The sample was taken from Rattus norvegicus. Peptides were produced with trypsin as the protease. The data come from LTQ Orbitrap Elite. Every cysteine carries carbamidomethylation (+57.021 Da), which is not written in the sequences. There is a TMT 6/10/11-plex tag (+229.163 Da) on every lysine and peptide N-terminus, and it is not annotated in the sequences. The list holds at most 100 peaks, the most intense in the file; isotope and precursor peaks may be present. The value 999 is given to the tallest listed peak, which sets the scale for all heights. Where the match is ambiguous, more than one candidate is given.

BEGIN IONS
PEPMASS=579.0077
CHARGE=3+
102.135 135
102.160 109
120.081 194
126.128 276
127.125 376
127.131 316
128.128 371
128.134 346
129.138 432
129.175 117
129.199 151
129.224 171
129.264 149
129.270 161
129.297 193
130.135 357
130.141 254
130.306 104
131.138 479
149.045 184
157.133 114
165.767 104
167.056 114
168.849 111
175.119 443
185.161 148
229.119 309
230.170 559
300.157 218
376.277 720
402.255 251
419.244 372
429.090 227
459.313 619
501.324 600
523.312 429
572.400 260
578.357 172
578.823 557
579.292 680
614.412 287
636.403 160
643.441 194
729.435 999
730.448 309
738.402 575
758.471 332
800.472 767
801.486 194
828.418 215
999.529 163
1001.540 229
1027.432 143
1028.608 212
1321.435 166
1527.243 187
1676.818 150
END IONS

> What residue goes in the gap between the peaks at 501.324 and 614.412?
Delta = 113.088; match: leucine or isoleucine (L/I) (residue mass 113.084).

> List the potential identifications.
TAVLDAIDALM(ox)K [very high]

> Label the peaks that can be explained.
[(126.128, "reporter ion"), (127.125, "reporter ion"), (127.131, "reporter ion"), (128.128, "reporter ion"), (128.134, "reporter ion"), (129.138, "reporter ion"), (130.135, "reporter ion"), (130.141, "reporter ion"), (131.138, "reporter ion"), (230.170, "whole tag"), (300.157, "LDA internal"), (376.277, "y1"), (402.255, "b2"), (459.313, "y2-CH4SO"), (501.324, "b3"), (523.312, "y2"), (572.400, "y3-CH4SO"), (614.412, "b4"), (636.403, "y3"), (729.435, "b5"), (800.472, "b6")]

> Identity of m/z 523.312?
Ion: y2. m/z: 523.312. Corresponds to the last 2 residues (MK), charge 1+.